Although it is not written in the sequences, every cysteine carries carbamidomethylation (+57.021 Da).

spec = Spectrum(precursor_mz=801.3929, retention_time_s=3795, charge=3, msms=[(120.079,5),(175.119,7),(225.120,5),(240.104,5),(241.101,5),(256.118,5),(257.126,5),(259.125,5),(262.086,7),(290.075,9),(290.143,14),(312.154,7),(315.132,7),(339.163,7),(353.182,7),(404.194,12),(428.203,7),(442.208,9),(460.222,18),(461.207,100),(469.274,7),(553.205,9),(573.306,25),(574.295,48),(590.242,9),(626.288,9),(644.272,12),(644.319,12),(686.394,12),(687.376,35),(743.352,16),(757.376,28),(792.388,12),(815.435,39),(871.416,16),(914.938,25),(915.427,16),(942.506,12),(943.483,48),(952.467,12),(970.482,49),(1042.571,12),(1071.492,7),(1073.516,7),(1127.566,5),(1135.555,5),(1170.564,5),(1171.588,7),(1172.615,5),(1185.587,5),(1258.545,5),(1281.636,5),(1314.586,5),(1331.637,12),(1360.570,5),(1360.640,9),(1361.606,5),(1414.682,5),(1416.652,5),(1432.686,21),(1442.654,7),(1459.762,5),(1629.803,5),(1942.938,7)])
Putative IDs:
* DTLGQEINVTCEVQQLLGNN[+0.9840]R	fairly confident, 95%
PTMs: deamidation on N20 | Mass error: +1.0 ppm | Share of listed intensity explained: 62% | Bonds covered: 14 of 20 | Protein match: ATP synthase subunit beta, chloroplastic (atpB, P19366) | Taxon: Arabidopsis thaliana | Measured neutral mass: 2401.157 Da | Order taken from the database: D1-I7
Identified fragments:
  461.207 y4
  970.482 b9
  943.483 y8
  574.295 y5
  815.435 y7
  687.376 y6
  757.376 b7
  1432.686 y12
  871.416 b8
  290.143 y2
  1042.571 y9
  404.194 y3
  952.467 b9-18
  1331.637 y11
  626.288 b6-18
  175.119 y1
  262.086 int. TC
  312.154 b3-18
  315.132 int. GQE
  469.274 int. VQQL
  1171.588 y10
  1442.654 b13-17
  257.126 int. QQ
  1135.555 y20-17^2
  1314.586 y11-17
  1414.682 y12-18

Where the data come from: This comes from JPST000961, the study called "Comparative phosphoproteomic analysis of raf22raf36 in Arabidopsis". Species: Arabidopsis thaliana. Digestion of the proteins employed trypsin. The mass spectrometer used for acquisition was TripleTOF 5600.